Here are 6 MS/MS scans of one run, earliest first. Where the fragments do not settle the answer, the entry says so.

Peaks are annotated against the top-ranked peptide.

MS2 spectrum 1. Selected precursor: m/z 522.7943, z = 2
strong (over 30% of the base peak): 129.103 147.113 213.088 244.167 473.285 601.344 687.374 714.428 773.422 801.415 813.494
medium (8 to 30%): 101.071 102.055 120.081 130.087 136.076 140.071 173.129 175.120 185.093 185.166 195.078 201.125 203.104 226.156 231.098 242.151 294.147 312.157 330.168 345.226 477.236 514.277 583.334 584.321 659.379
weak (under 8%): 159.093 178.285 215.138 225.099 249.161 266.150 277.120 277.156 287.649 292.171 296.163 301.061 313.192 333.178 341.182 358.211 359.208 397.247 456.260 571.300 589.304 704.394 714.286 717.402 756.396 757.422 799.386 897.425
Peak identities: 175.120 [y(1)], 345.226 [y(3)], 473.285 [y(4)], 601.344 [y(5)], 714.428 [y(6)], 813.494 [y(7)], 231.098 [b(2)], 330.168 [b(3)], 756.396 [b(7)], 456.260 [y(4)-NH3], 584.321 [y(5)-NH3], 213.088 [b(2)-H2O], 312.157 [b(3)-H2O], 102.055 [a(1)], 203.104 [a(2)], 173.129 [int. TV-CO], 201.125 [int. TV], 242.151 [int. IQ], 101.071 [immonium Q]
Peptide: ETVIQQGLR isolated at M+1
P(correct): 90%
Bond coverage: 7 of 8 | Measured neutral mass: 1043.574 Da (M+1 peak)

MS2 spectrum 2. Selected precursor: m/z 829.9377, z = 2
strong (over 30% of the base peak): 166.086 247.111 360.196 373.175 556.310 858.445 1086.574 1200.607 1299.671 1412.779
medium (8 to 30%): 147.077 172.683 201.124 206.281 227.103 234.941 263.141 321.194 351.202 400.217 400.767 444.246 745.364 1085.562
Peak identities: 745.364 [y(6)], 858.445 [y(7)], 1085.562 [y(9)], 1200.607 [y(10)], 1299.671 [y(11)], 247.111 [b(2)], 360.196 [b(3)]
Peptide: VM(+15.99)LVN(+0.98)NILQNAQER
P(correct): 60%
Other candidates: VM(+15.99)LVNN(+0.98)ILQNAQER, probability 30%
Positional isomers that this scan does not fully resolve.
Measured neutral mass: 1657.861 Da

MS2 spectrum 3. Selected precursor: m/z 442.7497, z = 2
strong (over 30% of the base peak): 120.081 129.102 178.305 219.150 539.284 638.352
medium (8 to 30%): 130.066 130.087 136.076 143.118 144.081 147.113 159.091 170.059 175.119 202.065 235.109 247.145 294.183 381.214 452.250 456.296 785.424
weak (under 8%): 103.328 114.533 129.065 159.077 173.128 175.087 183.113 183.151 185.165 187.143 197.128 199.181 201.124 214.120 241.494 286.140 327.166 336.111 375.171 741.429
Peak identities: 147.113 [y(1)], 294.183 [y(2)], 381.214 [y(3)], 452.250 [y(4)], 539.284 [y(5)], 638.352 [y(6)], 785.424 [y(7)], 247.145 [b(2)], 129.102 [y(1)-H2O], 130.087 [y(1)-NH3], 219.150 [a(2)], 159.077 [int. SA], 235.109 [int. SF], 120.081 [immonium F]
Peptide: VFVSASFK
P(correct): 99%
Error: +5.1 ppm | Bond coverage: 7 of 7 | Measured neutral mass: 883.485 Da

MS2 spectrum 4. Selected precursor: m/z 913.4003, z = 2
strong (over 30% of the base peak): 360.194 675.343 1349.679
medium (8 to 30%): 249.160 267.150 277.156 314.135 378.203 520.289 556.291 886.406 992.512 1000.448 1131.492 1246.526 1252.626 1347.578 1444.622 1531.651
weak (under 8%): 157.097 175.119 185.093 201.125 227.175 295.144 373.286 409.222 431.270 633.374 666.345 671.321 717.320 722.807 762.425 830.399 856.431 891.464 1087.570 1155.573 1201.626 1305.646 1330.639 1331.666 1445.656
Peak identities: 175.119 [y(1)], 409.222 [y(3)], 556.291 [y(4)], 671.321 [y(5)], 886.406 [y(7)], 1000.448 [y(8)], 1131.492 [y(9)], 1246.526 [y(10)], 1347.578 [y(11)], 1531.651 [y(13)], 295.144 [b(2)], 267.150 [a(2)]
Peptide: FFAP(+15.99)TDMNSQDFFSR
P(correct): 99%
Error: +4.5 ppm | Bond coverage: 10 of 14 | Measured neutral mass: 1824.786 Da

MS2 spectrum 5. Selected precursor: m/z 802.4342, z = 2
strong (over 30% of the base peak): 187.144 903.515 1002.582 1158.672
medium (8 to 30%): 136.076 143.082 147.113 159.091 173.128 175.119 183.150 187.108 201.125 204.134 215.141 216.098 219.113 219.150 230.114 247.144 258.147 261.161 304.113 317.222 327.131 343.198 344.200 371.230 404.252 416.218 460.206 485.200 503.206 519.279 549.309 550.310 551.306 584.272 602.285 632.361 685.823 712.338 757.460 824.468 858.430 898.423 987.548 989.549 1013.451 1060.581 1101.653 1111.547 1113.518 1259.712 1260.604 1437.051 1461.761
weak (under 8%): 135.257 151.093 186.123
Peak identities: 147.113 [y(1)], 204.134 [y(2)], 317.222 [y(3)], 404.252 [y(4)], 519.279 [y(5)], 632.361 [y(6)], 143.082 [b(2)], 230.114 [b(3)], 460.206 [b(5)], 186.123 [y(2)-H2O], 187.108 [y(2)-NH3]
Peptide: AASETGVVSGLIDSIGK
P(correct): 99%
Error: +4.6 ppm | Bond coverage: 9 of 16 | Measured neutral mass: 1602.854 Da

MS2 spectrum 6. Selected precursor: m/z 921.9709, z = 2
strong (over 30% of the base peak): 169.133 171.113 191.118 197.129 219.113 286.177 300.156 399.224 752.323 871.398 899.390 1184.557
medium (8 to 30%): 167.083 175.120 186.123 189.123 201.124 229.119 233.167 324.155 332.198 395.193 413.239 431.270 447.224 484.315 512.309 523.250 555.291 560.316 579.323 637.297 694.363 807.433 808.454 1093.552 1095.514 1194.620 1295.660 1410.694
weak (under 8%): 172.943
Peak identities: 189.123 [y(2)], 286.177 [y(3)], 1184.557 [y(11)], 171.113 [b(2)], 300.156 [b(3)], 399.224 [b(4)], 512.309 [b(5)], 1295.660 [b(12)], 1410.694 [b(13)], 484.315 [a(5)], 324.155 [int. PPE], 395.193 [int. PPEA], 523.250 [int. PPEAQ], 637.297 [int. PPEAQN]
Peptide: AVEVLFPPEAQNDFPVA
P(correct): 99%
Error: +3.9 ppm | Bond coverage: 9 of 16 | Measured neutral mass: 1841.927 Da

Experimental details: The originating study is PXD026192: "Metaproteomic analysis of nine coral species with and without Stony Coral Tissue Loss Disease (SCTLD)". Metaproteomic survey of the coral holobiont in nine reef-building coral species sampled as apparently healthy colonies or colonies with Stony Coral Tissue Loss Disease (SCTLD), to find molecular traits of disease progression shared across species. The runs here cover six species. Conditions of this sample: organism: Colpophyllia natans; material: coral nubbin (tissue with skeleton). The proteins had been digested by trypsin. Note that the instrument was Orbitrap Fusion Lumos.